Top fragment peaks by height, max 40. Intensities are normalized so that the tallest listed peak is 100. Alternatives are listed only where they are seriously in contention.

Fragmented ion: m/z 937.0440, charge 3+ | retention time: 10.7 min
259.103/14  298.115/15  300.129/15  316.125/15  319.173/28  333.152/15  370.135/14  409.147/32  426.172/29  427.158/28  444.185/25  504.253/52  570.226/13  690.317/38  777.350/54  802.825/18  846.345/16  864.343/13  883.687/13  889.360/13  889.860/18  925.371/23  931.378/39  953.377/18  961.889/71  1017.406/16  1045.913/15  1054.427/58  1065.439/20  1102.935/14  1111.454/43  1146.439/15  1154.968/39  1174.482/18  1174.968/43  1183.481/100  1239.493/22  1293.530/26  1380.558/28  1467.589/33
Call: GSGGGQGSNGQGSSSHSSGGNQC(+57.02)SGEGQGSR (99%)
PTMs: carbamidomethylation on C23
Molecular formula: C101H161N43O50S
Precursor mass error: +0.1 ppm
Bonds covered: 18 of 30
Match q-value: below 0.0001
Protein: Insulin receptor substrate 4 (IRS4, O14654)
Position in protein: 500-530
Organism: Homo sapiens
Observed mass: 2808.110 Da
Stretches of unproven order: G1-G4, G10-Q11, G12-S13, G19-N21, Q22-C23, G25-E26, G27-Q28, G29-R31
Fragment annotation: [(1183.481, "y25^2"), (961.889, "y20^2"), (1054.427, "y22^2"), (777.350, "y8"), (504.253, "y5"), (1111.454, "y23^2"), (1174.968, "y25-NH3^2"), (931.378, "p-NH3^3"), (1154.968, "y24^2"), (690.317, "y7"), (1467.589, "y15"), (426.172, "b6-H2O"), (1380.558, "y14"), (427.158, "b6-NH3"), (319.173, "y3"), (1293.530, "y13"), (444.185, "b6"), (1065.439, "y10"), (889.860, "y18^2"), (802.825, "y16^2"), (953.377, "y20-NH3^2"), (1017.406, "y21-NH3^2"), (846.345, "y17^2"), (316.125, "b5"), (300.129, "internal NGQ"), (298.115, "b5-H2O"), (1045.913, "y22-NH3^2"), (259.103, "b4"), (1102.935, "y23-NH3^2"), (570.226, "b8-H2O"), (864.343, "b21-NH3^2")]

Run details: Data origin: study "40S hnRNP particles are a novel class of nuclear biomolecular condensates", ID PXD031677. Sample: Homo sapiens. enzyme=trypsin.